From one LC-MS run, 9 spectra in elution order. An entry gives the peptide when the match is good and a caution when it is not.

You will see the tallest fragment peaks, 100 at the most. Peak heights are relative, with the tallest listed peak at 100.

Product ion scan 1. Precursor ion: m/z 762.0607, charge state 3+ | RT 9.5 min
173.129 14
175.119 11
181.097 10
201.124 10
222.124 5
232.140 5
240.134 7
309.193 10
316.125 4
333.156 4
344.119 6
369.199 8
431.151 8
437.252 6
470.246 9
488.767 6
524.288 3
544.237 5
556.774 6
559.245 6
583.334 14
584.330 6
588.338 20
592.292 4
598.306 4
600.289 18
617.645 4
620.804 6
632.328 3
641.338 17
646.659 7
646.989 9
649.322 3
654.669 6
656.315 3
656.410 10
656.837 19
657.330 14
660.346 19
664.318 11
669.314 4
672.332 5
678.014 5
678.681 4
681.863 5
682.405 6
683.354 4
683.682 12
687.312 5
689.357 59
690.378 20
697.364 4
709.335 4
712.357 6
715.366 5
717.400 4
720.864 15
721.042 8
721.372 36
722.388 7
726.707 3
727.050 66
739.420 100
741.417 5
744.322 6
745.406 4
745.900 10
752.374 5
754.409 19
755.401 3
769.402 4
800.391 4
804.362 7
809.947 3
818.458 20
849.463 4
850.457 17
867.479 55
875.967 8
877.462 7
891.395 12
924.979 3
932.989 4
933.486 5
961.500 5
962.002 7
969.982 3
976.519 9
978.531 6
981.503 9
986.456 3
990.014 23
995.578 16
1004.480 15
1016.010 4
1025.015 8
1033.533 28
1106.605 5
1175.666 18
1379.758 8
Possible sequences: none found
Precursor neutral mass: 2283.160 Da

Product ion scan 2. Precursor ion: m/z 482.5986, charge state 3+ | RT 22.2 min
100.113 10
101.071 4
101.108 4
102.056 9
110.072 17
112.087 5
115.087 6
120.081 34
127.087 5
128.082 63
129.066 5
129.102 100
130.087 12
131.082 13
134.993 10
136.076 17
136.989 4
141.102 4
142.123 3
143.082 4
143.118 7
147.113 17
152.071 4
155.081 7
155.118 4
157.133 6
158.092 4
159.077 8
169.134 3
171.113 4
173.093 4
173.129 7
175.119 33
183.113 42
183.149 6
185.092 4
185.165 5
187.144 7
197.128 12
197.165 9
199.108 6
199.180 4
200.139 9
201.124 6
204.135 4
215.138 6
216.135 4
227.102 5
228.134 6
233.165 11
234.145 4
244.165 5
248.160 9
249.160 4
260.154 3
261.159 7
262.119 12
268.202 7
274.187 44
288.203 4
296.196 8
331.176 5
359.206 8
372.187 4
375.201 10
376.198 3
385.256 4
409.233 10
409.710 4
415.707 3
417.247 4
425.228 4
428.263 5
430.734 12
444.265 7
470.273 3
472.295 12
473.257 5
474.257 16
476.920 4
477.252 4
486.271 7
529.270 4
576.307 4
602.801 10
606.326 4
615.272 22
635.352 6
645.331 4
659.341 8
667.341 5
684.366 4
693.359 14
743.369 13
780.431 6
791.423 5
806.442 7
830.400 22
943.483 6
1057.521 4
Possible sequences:
#1 KLFNLSKED(-18.01)DVR	40%
#2 KLFNLSKEDD(-18.01)VR	40%
Precursor neutral mass: 1444.774 Da
Matched peaks under the best match: 101.108 a1, 102.056 immonium E, 112.087 immonium R-NH3, 120.081 immonium F, 158.092 y1-NH3, 175.119 y1, 274.187 y2, 372.187 y6++, 375.201 internal LFN, 415.707 y7++, 476.920 precursor-NH3+++, 477.252 precursor-NH3+++ iso1, 486.271 b4-NH3, 529.270 y9++, 602.801 y10++, 615.272 y5, 659.341 y11++, 743.369 y6, 830.400 y7, 943.483 y8, 1057.521 y9

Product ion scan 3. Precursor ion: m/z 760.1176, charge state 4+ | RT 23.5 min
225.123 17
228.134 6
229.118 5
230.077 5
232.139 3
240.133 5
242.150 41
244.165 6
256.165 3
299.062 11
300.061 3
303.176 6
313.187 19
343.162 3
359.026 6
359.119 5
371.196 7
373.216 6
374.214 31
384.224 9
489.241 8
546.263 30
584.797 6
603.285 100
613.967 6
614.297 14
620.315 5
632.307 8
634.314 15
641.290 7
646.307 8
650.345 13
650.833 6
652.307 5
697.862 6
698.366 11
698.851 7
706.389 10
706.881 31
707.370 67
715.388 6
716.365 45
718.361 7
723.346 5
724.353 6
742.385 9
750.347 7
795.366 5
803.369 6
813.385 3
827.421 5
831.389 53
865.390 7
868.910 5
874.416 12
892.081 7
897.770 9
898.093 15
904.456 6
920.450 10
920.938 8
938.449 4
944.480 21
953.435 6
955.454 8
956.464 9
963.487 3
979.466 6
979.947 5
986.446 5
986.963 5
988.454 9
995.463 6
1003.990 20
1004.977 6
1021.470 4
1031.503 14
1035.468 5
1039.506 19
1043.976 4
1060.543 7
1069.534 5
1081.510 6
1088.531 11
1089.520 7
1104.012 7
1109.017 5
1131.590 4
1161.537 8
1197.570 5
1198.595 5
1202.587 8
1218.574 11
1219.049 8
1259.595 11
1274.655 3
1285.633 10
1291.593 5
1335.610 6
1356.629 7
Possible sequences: none found
Precursor neutral mass: 3036.441 Da

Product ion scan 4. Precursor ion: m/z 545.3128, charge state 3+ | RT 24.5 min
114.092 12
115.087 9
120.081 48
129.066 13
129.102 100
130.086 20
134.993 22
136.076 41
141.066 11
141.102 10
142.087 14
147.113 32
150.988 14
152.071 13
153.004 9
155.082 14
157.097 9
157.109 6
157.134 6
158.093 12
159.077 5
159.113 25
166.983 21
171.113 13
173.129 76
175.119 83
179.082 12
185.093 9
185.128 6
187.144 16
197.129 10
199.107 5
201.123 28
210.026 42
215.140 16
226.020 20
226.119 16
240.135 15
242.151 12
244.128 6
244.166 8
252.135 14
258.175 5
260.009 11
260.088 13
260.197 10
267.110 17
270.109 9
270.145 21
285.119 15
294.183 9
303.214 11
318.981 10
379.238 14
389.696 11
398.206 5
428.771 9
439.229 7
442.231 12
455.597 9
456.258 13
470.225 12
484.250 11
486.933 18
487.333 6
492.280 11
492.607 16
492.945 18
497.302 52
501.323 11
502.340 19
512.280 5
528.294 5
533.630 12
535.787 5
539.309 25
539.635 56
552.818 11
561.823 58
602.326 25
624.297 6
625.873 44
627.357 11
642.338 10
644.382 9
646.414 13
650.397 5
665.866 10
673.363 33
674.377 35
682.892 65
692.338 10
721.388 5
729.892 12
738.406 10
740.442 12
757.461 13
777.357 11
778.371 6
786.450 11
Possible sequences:
#1 (+27.99)-LQNKEHVIEALRR	85%
Calculated mass: 1632.9060 Da; Precursor neutral mass: 1632.917 Da; Stretches of unproven order: A10-R12
Matched peaks: 114.092 a1, 142.087 b1, 157.109 y1-H2O, 158.093 y1-NH3, 175.119 y1, 242.151 a2, 252.135 b2-H2O, 258.175 y4++, 270.145 b2, 379.238 y6++, 389.696 b6++, 428.771 y7++, 439.229 b7++, 455.597 y11+++, 497.302 y8++, 512.280 b4, 539.309 precursor-H2O+++, 539.635 precursor-NH3+++, 552.818 y9-H2O++, 561.823 y9++, 624.297 b5-NH3, 625.873 y10++, 627.357 y5-NH3, 644.382 y5, 674.377 y11-NH3++, 682.892 y11++, 738.406 y12-NH3++, 740.442 y6-NH3, 757.461 y6

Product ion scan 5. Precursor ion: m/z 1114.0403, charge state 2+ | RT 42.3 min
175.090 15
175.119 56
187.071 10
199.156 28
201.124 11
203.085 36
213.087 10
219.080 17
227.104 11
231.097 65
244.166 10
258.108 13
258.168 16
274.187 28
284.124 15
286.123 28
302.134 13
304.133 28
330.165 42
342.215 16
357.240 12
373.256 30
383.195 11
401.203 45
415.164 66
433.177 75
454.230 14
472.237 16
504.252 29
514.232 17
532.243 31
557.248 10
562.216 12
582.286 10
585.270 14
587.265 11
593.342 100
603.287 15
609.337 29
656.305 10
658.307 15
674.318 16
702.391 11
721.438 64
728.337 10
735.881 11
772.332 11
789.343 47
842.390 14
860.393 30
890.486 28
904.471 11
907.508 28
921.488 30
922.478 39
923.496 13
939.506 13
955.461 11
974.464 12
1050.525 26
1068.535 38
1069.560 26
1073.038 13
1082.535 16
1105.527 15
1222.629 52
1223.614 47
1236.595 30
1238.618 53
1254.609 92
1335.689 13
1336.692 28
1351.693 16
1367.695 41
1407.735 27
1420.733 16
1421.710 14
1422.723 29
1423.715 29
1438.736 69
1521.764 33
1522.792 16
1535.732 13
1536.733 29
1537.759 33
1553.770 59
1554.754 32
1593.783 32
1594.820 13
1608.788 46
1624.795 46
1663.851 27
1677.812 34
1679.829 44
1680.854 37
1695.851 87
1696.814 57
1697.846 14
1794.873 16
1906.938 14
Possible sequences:
#1 MATEVAADALGEEW(+31.99)KGYVVR	90%
Calculated mass: 2226.0627 Da; Precursor neutral mass: 2226.066 Da; Stretches of unproven order: M1-A2, G11-E12, G16-Y17
Matched peaks: 175.090 a2, 175.119 y1, 187.071 internal AD, 203.085 b2, 213.087 internal TE-H2O, 231.097 internal TE, 258.108 internal AAD, 274.187 y2, 284.124 internal ATE-H2O, 286.123 b3-H2O, 302.134 internal ATE, 304.133 b3, 330.165 internal TEV, 373.256 y3, 401.203 internal ATEV, 415.164 b4-H2O, 433.177 b4, 504.252 a5, 514.232 b5-H2O, 532.243 b5, 585.270 b6-H2O, 593.342 y5, 603.287 b6, 656.305 b7-H2O, 674.318 b7, 721.438 y6, 789.343 b8, 860.393 b9, 922.478 y7-NH3, 939.506 y7, 955.461 b10-H2O, 1050.525 y8-H2O, 1068.535 y8, 1105.527 precursor-NH3++, 1236.595 y10-H2O, 1254.609 y10, 1367.695 y11, 1420.733 y12-H2O, 1421.710 y12-NH3, 1438.736 y12, 1535.732 y13-H2O, 1536.733 y13-NH3, 1553.770 y13, 1624.795 y14, 1677.812 y15-H2O, 1695.851 y15, 1906.938 y17-NH3

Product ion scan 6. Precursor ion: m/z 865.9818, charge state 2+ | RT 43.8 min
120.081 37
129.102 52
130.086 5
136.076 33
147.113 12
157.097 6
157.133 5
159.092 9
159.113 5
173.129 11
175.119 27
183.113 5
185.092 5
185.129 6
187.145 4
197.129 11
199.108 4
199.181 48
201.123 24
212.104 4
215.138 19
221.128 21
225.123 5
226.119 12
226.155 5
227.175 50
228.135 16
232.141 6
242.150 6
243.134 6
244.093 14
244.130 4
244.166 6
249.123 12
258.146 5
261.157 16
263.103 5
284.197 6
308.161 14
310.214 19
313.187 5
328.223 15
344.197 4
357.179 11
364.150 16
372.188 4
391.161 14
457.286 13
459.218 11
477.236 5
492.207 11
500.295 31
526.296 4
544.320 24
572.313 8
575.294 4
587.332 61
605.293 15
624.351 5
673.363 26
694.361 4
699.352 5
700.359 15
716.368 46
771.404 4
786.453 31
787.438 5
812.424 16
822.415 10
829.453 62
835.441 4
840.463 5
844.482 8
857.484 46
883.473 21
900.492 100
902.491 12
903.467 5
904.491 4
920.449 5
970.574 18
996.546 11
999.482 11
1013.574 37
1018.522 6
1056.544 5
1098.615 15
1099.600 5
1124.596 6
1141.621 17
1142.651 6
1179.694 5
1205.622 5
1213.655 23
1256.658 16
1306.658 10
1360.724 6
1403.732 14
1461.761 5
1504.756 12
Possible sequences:
#1 ILTFDQLALESPK(+43.01)GR	90%
Calculated mass: 1729.9363 Da; Precursor neutral mass: 1729.949 Da; Stretches of unproven order: D5-Q6, P12-K13
Matched peaks: 120.081 immonium F, 157.097 internal SP-CO, 157.133 internal LA-CO, 175.119 y1, 185.092 internal SP, 185.129 internal LA, 187.145 internal LT-CO, 197.129 internal LT-H2O, 199.181 a2, 215.138 internal LT, 221.128 internal TF-CO, 225.123 internal LE-H2O, 227.175 b2, 232.141 y2, 242.150 internal QL, 243.134 internal LE, 244.093 internal DQ, 249.123 internal TF, 263.103 internal FD, 310.214 b3-H2O, 313.187 internal QLA, 328.223 b3, 357.179 internal DQL, 364.150 internal TFD, 391.161 internal FDQ, 457.286 b4-H2O, 477.236 internal LTFD, 492.207 internal TFDQ, 500.295 y4, 572.313 b5-H2O, 587.332 y5, 716.368 y6, 812.424 y7-NH3, 829.453 y7, 883.473 y8-NH3, 900.492 y8, 902.491 b8, 996.546 y9-NH3, 1013.574 y9, 1124.596 y10-NH3, 1213.655 b11-H2O, 1256.658 y11, 1403.732 y12

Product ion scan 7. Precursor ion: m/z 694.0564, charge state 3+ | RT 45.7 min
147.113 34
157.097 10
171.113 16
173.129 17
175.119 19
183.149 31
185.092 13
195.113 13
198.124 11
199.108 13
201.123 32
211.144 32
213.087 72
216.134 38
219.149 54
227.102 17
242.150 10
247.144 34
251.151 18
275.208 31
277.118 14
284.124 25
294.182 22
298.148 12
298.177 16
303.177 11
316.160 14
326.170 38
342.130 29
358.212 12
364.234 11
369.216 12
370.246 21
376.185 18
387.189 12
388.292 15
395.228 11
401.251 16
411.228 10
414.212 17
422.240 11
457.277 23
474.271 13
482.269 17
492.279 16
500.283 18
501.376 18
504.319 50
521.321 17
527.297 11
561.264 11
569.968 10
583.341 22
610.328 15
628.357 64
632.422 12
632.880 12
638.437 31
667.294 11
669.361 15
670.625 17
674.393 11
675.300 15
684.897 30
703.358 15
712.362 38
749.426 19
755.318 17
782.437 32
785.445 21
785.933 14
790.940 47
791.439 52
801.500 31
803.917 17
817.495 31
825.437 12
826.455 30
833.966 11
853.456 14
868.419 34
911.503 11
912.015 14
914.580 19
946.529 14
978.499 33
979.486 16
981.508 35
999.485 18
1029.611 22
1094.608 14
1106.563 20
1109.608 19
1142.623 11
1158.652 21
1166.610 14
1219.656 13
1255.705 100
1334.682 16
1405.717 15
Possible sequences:
#1 (+43.01)-SKGLAPDLPEDLYHLIKK	40%
Precursor neutral mass: 2079.147 Da
Matched peaks: 147.113 y1, 242.150 internal GLA, 275.208 y2, 284.124 internal APD, 298.148 b3-H2O, 316.160 b3, 326.170 internal PDL, 342.130 internal PED, 364.234 internal HLI, 370.246 internal KGLA, 388.292 y3, 401.251 y6++, 414.212 internal LYH, 482.269 b5-H2O, 500.283 b5, 501.376 y4, 527.297 internal LYHL, 628.357 y10++, 638.437 y5, 667.294 internal PDLPED, 684.897 y11++, 712.362 b7, 790.940 y13++, 791.439 y13++ iso1, 801.500 y6, 826.455 y14++, 911.503 y16++, 914.580 y7, 1029.611 y8, 1158.652 y9, 1255.705 y10

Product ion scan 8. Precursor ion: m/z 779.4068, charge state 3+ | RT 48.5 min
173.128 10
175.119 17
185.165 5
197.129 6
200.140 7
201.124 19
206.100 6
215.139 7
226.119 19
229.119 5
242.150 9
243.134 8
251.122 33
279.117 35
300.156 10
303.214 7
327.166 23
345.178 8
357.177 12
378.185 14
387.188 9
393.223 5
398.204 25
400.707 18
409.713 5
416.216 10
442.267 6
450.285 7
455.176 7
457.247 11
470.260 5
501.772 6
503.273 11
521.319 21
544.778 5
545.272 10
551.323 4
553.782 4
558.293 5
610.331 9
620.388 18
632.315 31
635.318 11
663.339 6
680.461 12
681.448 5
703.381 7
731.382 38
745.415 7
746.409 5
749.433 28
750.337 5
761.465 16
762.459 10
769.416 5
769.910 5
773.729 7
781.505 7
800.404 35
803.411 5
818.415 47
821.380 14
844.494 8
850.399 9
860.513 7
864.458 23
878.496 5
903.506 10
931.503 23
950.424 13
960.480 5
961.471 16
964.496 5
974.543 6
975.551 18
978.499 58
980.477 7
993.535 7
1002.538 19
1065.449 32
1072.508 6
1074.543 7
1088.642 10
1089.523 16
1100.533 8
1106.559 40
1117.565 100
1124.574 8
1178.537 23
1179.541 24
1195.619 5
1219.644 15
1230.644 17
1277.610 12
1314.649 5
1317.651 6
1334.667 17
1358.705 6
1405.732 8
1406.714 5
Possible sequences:
#1 (+43.01)-GRVFEVSLADLQNDEVAFRK	45%
Precursor neutral mass: 2335.199 Da
Matched peaks: 173.128 internal SL-CO, 201.124 internal SL, 229.119 internal EV, 242.150 internal LQ, 243.134 b4-H2O++, 300.156 internal LAD, 303.214 y2, 357.177 internal DLQ, 387.188 internal SLAD, 400.707 b7-H2O++, 409.713 b7++, 450.285 y3, 457.247 b8-H2O++, 501.772 b9++, 503.273 b4, 521.319 y4, 544.778 y9-H2O++, 545.272 y9-NH3++, 553.782 y9++, 610.331 y10++, 620.388 y5, 632.315 b5, 731.382 b6, 749.433 y6, 773.729 precursor-NH3+++, 800.404 b7-H2O, 803.411 y14++, 818.415 b7, 850.399 b15-NH3++, 864.458 y7, 903.506 a8, 931.503 b8, 960.480 y8-H2O, 961.471 y8-NH3, 974.543 a9, 978.499 y8, 1002.538 b9, 1089.523 y9-NH3, 1100.533 b10-NH3, 1106.559 y9, 1117.565 b10, 1219.644 y10, 1230.644 b11, 1317.651 y11-NH3, 1334.667 y11, 1358.705 b12

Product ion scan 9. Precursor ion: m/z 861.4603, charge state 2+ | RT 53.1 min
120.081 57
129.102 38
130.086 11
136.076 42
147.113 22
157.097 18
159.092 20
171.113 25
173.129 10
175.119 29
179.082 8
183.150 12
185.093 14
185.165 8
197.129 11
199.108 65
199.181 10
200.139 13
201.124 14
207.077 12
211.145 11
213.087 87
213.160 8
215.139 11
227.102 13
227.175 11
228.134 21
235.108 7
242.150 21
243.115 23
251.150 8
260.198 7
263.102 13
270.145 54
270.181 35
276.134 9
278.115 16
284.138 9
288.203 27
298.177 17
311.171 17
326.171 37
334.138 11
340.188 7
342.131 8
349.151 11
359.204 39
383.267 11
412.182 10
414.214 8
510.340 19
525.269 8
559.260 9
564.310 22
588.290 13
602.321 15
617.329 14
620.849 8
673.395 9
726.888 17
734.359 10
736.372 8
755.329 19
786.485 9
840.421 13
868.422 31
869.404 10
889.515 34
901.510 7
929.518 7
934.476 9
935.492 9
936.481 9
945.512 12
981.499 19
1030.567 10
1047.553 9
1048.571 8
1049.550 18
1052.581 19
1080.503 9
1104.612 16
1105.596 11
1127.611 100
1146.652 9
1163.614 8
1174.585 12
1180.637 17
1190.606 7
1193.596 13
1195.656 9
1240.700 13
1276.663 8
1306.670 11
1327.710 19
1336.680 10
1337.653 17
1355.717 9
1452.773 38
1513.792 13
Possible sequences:
#1 (+27.99)-GLAPDLPEDLYHLIK	85%
Calculated mass: 1720.9036 Da; Precursor neutral mass: 1720.906 Da; Stretches of unproven order: G1-L2, H12-L13
Matched peaks: 129.102 y1-H2O, 130.086 y1-NH3, 136.076 immonium Y, 147.113 y1, 171.113 a2, 199.108 b2, 242.150 a3, 260.198 y2, 270.145 b3, 326.171 internal PDL, 340.188 internal LPE, 342.131 internal PED, 414.214 internal LYH, 510.340 y4, 564.310 y9++, 620.849 y10++, 673.395 y5, 726.888 y12++, 786.485 y6, 901.510 y7, 1030.567 y8, 1127.611 y9, 1240.700 y10, 1355.717 y11, 1452.773 y12

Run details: Sample organism: Mus musculus. Anti-Gpr54 co-IP from RAW264.7 whole-cell lysates; on-bead urea/DTT/iodoacetamide, trypsin digestion; nanoLC C18 (15 cm MagicC18) 100 min acetonitrile gradient; Q Exactive data-dependent top-10 MS/MS; Proteome Discoverer label-free search. Proteins were cut into peptides with trypsin. These are HCD spectra acquired on Q Exactive.